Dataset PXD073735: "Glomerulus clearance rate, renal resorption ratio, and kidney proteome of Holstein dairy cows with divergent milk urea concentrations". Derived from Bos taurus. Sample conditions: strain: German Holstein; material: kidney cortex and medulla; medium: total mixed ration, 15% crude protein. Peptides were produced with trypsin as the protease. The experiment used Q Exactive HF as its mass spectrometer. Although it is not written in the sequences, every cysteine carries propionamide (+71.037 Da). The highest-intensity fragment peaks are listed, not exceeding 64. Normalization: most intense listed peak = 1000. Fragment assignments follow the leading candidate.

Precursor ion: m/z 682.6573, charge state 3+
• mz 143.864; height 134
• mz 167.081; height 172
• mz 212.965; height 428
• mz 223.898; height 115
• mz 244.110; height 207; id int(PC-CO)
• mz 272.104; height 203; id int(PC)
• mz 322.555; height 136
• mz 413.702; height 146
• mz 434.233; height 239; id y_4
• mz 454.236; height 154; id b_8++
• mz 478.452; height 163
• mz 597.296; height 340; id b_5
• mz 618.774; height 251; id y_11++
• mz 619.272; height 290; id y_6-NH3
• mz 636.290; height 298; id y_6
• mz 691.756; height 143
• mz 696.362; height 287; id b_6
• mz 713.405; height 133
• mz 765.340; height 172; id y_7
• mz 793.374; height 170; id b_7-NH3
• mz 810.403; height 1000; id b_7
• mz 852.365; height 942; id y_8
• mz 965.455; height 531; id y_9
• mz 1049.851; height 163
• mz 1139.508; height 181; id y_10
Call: LRDPDVNPCLSESDASTR [0.99]
Elemental formula: C82H136N26O33S
Share of listed intensity explained: 75%
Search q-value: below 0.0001